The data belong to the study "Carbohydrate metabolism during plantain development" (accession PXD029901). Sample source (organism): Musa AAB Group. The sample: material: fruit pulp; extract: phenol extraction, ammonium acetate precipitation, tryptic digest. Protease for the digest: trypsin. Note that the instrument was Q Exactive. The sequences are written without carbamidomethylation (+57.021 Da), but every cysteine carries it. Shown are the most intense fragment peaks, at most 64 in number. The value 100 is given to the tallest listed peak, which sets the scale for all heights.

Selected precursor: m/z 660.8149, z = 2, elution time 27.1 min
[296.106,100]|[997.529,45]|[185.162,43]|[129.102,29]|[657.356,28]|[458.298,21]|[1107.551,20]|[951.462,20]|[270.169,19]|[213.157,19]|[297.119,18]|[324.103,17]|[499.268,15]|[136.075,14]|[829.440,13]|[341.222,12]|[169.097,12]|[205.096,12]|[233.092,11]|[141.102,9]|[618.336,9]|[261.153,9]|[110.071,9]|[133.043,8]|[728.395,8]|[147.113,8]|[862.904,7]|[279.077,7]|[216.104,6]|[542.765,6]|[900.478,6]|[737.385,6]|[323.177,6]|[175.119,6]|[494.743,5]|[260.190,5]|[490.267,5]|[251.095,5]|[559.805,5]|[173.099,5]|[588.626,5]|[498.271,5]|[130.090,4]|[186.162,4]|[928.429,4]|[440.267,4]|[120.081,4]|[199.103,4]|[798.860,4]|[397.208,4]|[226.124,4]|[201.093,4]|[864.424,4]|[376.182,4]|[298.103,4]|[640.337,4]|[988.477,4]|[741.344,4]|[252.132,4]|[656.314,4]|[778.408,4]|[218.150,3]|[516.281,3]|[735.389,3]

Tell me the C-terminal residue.
Lysine, symbol K.

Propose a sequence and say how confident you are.
CYPATAPALDNK
Probability correct: 99%

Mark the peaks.
129.10 (y1-H2O), 133.04 (a1), 136.08 (imm. Y), 141.10 (int. PA-CO), 147.11 (y1), 169.10 (int. PA), 261.15 (y2), 296.11 (a2), 324.10 (b2), 376.18 (y3), 397.21 (int. PALD), 490.27 (y10-H2O++), 499.27 (y10++), 657.36 (y6), 728.40 (y7), 829.44 (y8), 900.48 (y9), 997.53 (y10)

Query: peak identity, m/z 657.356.
Identity of m/z 657.356: y6 - the last 6 residues (PALDNK), charge 1+.

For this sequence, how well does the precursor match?
Calc. m/z 660.8163, error -2.1 ppm.